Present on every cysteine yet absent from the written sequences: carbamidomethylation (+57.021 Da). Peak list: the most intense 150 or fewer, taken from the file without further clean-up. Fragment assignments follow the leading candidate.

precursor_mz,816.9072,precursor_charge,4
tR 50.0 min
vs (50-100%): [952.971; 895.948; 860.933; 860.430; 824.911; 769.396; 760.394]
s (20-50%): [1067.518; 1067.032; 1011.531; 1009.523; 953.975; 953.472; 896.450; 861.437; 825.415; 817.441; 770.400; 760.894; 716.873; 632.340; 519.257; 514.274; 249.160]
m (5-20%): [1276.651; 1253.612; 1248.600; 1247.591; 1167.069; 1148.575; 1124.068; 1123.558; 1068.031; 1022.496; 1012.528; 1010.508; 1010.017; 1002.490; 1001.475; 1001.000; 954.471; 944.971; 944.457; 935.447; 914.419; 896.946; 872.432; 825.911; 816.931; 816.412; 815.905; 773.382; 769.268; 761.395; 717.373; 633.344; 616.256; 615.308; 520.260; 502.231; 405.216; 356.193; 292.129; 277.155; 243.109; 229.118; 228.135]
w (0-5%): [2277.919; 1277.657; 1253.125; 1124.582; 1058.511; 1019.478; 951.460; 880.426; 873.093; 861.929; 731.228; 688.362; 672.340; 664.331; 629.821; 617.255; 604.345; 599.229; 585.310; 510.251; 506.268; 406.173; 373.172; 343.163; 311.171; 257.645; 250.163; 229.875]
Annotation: 769.396 -> y8; 860.430 -> y16++; 760.394 -> b6; 952.971 -> y18++; 895.948 -> y17++; 824.911 -> y15++; 860.933 -> y16++ iso1; 953.472 -> y18++ iso1; 825.415 -> y15++ iso1; 632.340 -> b5; 896.450 -> y17++ iso1; 770.400 -> y8 iso1; 514.274 -> y5; 716.873 -> y13++; 249.160 -> a2; 953.975 -> y18++ iso2; 519.257 -> b4; 1011.531 -> y9; 861.437 -> y16++ iso2; 1067.032 -> y20++; 1247.591 -> b11; 761.395 -> b6 iso1; 405.216 -> b3; 1248.600 -> b11 iso1; 1001.475 -> b9-H2O; 615.308 -> b5-NH3; 1123.558 -> y21++; 717.373 -> y13++ iso1; 277.155 -> b2; 1124.068 -> y21++ iso1; 229.118 -> internal LD; 896.946 -> y17++ iso2; 944.457 -> y18-NH3++; 228.135 -> internal NI; 292.129 -> internal YQ; 520.260 -> b4 iso1; 825.911 -> y15++ iso2; 356.193 -> internal QNI; 1001.000 -> y19-NH3++; 243.109 -> internal QN; 1012.528 -> y9 iso1; 1276.651 -> y11; 502.231 -> b4-NH3; 633.344 -> b5 iso1; 954.471 -> y18++ iso3; 1019.478 -> b9; 343.163 -> internal DLN; 604.345 -> a5; 1277.657 -> y11 iso1; 1058.511 -> y20-NH3++; 506.268 -> y9++; 672.340 -> y7; 629.821 -> y11-H2O++; 585.310 -> y6; 688.362 -> y12++; 373.172 -> internal DGSL; 250.163 -> a2 iso1; 406.173 -> internal YQN
Rank 1: IYQNIQDGSLDLNAAESGVQHK(+114.04)PSAPQGGR
Confidence: 0.99
Mods: a diglycine remnant of ubiquitin on K22
Chemical formula: C137H218N44O49
Mass error: +2.4 ppm
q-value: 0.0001
Precursor neutral mass: 3263.600 Da
Residues whose order the peaks leave open: I1-Y2, D7-S9, E16-S17, Q20-H21, P26-R30

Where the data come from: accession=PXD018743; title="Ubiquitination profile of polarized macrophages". In terms of species, the sample is from Mus musculus. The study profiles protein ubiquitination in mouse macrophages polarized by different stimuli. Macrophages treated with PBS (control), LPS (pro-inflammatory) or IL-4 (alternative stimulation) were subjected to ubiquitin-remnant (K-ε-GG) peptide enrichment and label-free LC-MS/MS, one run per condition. Experimental condition: material: macrophages; treatment: vehicle (PBS); extract: K-ε-GG ubiquitin remnant peptide enrichment. The peptides come from proteins digested with trypsin. Fragmentation was carried out by HCD, with Q Exactive as the instrument.